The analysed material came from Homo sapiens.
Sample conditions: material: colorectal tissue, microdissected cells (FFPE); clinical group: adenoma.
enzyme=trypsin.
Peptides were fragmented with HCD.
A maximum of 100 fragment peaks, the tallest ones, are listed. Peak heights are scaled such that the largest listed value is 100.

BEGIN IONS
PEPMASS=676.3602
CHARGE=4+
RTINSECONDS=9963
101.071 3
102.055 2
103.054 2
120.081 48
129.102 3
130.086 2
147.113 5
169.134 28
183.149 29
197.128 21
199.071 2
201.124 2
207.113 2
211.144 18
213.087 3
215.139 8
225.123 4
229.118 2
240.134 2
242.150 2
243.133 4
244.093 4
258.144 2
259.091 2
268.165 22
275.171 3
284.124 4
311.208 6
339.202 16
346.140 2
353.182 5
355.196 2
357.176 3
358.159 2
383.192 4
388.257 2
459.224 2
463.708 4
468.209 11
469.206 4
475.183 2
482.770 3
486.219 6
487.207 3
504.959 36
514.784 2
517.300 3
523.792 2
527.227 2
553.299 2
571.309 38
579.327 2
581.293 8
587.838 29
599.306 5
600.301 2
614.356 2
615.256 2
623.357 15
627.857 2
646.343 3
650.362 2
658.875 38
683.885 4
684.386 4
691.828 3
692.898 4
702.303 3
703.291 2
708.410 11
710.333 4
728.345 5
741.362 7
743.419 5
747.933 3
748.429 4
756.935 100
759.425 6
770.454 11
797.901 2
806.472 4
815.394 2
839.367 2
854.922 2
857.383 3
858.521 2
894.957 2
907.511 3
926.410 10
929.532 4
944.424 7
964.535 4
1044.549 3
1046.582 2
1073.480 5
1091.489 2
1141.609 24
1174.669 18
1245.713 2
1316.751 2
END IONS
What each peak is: y1 = 147.113 | y2 = 275.171 | y3 = 388.257 | y4 = 517.300 | y6 = 770.454 | y7 = 907.511 | y8 = 964.535 | y8^2+ = 482.770 | y10 = 1174.669 | y10^2+ = 587.838 | y11 = 1245.713 | y11^2+ = 623.357 | y12 = 1316.751 | y12^2+ = 658.875 | y13^2+ = 708.410 | y14^2+ = 756.935 | y14^3+ = 504.959 | y15^2+ = 806.472 | b2 = 243.133 | b4 = 486.219 | b5 = 599.306 | b6 = 728.345 | b7 = 857.383 | b8 = 944.424 | b9 = 1091.489 | y1-H2O = 129.102 | y1-NH3 = 130.086 | y2-NH3 = 258.144 | y10-NH3^2+ = 579.327 | y11-H2O^2+ = 614.356 | y12-NH3^2+ = 650.362 | y14-H2O^2+ = 747.933 | y14-NH3^2+ = 748.429 | b2-H2O = 225.123 | b3-H2O = 353.182 | b4-H2O = 468.209 | b5-H2O = 581.293 | b6-H2O = 710.333 | b8-H2O = 926.410 | b9-H2O = 1073.480 | a1 = 102.055 | a2 = 215.139 | a5 = 571.309 | int VP-CO = 169.134 | int PL-CO = 183.149 | int VP = 197.128 | int DL-CO = 201.124 | int PL = 211.144 | int DL = 229.118 | int AAP = 240.134 | int IQ = 242.150 | int QD = 244.093 | int EE = 259.091 | int PVA = 268.165 | int PVAA = 339.202 | int IQD = 357.176 | int DLE = 358.159 | immonium Q = 101.071 | immonium F = 120.081
Best match: EIQDLEESFVPVAAPLGHPRELQK
Confidence in the match: near certain, 99%
Modifications: none | Calculated monoisotopic mass: 2701.4075 Da | Intensity explained: 82% | Order taken from the database: E1-I2, Q3-D4, P15-L16, P19-R20